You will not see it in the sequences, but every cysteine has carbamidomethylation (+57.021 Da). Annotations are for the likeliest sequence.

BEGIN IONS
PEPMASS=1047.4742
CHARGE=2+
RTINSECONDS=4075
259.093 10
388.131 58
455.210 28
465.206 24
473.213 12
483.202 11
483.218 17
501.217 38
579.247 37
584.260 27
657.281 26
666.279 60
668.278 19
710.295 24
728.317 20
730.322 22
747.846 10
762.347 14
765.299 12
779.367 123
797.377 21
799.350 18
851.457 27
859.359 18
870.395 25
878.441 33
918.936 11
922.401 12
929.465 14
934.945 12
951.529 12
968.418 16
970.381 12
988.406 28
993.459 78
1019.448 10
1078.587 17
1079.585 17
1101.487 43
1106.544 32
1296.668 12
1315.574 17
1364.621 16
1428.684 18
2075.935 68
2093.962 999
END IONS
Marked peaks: y7 at 779.37, y9 at 993.46, y6 at 666.28, b3 at 388.13, b9 at 1101.49, b4 at 501.22, y5 at 579.25, y8 at 878.44, y10 at 1106.54, b8 at 988.41, b5-H2O at 584.26, y4 at 465.21, b6 at 730.32, y14++ at 797.38, b12 at 1428.68, b7 at 859.36, b11 at 1315.57, y12 at 1364.62, y7-NH3 at 762.35, b8-H2O at 970.38, b4-H2O at 483.20, b2 at 259.09
Candidates:
- EEEITQEEIDVLSNACSK (confidence 99%)
Mods: only the fixed ones; Elemental formula: C85H140N22O37S; Precursor error: -6.3 ppm; Protein match: Mitochondrial proton/calcium exchanger protein (LETM1, Q0VCA3); Species: Bos taurus; Residues whose order the peaks leave open: T5-Q6, A15-K18
Further peaks fit a co-eluting peptide: NINADEAAAM(ox)GAVYQAAALSK (2+, m/z 1048.00): b6 at 657.28, b7 at 728.32, b8 at 799.35, y8 at 851.46, b9 at 870.40, y11 at 1078.59

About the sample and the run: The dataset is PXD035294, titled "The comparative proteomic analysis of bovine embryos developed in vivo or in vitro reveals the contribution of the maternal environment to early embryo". Biological source: Bos taurus. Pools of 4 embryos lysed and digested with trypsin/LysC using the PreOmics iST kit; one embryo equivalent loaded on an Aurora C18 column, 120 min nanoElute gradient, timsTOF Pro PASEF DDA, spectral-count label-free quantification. Peptides were produced with trypsin as the protease. Which instrument? timsTOF.